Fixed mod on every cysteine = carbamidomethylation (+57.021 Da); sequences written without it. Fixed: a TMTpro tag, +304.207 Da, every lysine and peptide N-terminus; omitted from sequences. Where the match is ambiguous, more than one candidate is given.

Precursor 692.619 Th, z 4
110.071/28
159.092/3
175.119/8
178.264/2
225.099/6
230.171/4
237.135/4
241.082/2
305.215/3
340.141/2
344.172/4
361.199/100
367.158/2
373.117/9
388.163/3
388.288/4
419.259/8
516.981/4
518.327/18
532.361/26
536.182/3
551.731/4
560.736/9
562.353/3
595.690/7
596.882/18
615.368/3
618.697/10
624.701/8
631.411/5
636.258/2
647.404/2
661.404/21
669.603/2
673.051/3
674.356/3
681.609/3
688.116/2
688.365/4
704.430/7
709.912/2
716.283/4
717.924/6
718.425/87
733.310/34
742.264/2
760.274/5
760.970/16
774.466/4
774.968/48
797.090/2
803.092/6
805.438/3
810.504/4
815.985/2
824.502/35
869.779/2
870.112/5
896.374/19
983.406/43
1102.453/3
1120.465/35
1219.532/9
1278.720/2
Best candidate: NVLKEENIVHSYPCDWR 0.99
Modifications: only the fixed ones | Matched intensity: 87% | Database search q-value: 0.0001 | Neutral mass: 2766.447 Da
Peak annotations:
| m/z | ion |
|---|---|
| 110.071 | immonium H |
| 159.092 | immonium W |
| 175.119 | y1 |
| 225.099 | int(HS) |
| 237.135 | int(VH) |
| 305.215 | cleaved tag |
| 344.172 | y2-NH3 |
| 361.199 | y2 |
| 367.158 | y5^2+ |
| 373.117 | int(PCD) |
| 388.163 | int(HSY) |
| 419.259 | b1 |
| 518.327 | b2 |
| 532.361 | b4^2+ |
| 536.182 | int(YPCD) |
| 551.731 | y8-H2O^2+ |
| 560.736 | y8^2+ |
| 562.353 | int(KE) |
| 595.690 | b10^3+ |
| 596.882 | b5^2+ |
| 624.701 | b11^3+ |
| 631.411 | b3 |
| 636.258 | y4 |
| 661.404 | b6^2+ |
| 688.116 | prec-H2O^4+ |
| 688.365 | prec-NH3^4+ |
| 709.912 | b7-NH3^2+ |
| 716.283 | y5-NH3 |
| 718.425 | b7^2+ |
| 733.310 | y5 |
| 774.968 | b8^2+ |
| 803.092 | b15^3+ |
| 805.438 | int(KEEN) |
| 815.985 | b9-NH3^2+ |
| 824.502 | b9^2+ |
| 896.374 | y6 |
| 983.406 | y7 |
| 1102.453 | y8-H2O |
| 1120.465 | y8 |
| 1219.532 | y9 |

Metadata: The sample was prepared from Mus musculus. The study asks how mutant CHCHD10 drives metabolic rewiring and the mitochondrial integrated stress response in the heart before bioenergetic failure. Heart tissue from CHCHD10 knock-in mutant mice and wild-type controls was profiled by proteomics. The proteins were cleaved with trypsin. Acquisition details: instrument Orbitrap Fusion Lumos, fragmentation HCD.